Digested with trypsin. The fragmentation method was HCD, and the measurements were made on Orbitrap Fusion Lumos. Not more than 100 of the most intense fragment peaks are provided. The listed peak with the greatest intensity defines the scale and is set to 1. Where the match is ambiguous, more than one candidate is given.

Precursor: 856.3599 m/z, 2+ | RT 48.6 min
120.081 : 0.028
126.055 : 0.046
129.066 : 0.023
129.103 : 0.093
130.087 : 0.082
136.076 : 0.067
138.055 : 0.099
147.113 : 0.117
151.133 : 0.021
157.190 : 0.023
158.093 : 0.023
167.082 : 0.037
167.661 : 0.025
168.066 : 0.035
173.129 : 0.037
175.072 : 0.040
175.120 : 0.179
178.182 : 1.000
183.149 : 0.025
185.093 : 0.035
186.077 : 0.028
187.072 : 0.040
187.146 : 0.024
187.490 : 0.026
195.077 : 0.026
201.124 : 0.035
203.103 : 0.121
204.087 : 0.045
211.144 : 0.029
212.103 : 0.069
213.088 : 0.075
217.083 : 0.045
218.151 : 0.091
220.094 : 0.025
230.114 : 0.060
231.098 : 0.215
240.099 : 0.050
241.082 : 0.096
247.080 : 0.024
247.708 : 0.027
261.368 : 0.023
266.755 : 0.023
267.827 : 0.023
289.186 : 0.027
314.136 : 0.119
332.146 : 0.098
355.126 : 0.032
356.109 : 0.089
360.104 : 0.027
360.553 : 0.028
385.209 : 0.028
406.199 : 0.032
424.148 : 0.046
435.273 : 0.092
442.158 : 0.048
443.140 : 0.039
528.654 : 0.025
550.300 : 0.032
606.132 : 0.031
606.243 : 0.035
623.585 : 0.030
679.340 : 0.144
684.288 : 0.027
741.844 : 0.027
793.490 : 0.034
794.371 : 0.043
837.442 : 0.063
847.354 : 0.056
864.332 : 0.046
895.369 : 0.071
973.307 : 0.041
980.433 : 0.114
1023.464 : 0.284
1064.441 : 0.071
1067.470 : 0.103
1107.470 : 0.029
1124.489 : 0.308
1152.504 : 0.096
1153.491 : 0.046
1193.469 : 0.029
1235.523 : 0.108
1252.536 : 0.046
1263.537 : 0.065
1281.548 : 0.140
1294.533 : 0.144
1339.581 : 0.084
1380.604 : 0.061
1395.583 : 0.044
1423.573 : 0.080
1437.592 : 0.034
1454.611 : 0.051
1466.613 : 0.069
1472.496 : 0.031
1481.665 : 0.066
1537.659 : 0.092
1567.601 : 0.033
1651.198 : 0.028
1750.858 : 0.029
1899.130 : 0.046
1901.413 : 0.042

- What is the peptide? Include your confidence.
  1) QEDSQGSGEDEDFIR (very high, 99%)

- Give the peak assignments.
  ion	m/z
immonium F	120.081
y1-NH3	158.093
y1	175.120
a2	230.114
b2-H2O	240.099
b2-NH3	241.082
b3-H2O	355.126
b3-NH3	356.109
internal DED	360.104
y3	435.273
b4-H2O	442.158
b4-NH3	443.140
y4	550.300
y5	679.340
y6	794.371
precursor-H2O++	847.354
y8	980.433
y9	1067.470
y10-NH3	1107.470
y10	1124.489
y11-NH3	1235.523
y12	1339.581
y13-NH3	1437.592
y13	1454.611

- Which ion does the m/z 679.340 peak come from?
  Ion y5 is the peak at m/z 679.340: the last 5 residues (EDFIR), charge 1+.

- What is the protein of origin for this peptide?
  Protein piccolo (Pclo, Q9QYX7, Mus musculus), residues 1478 to 1492.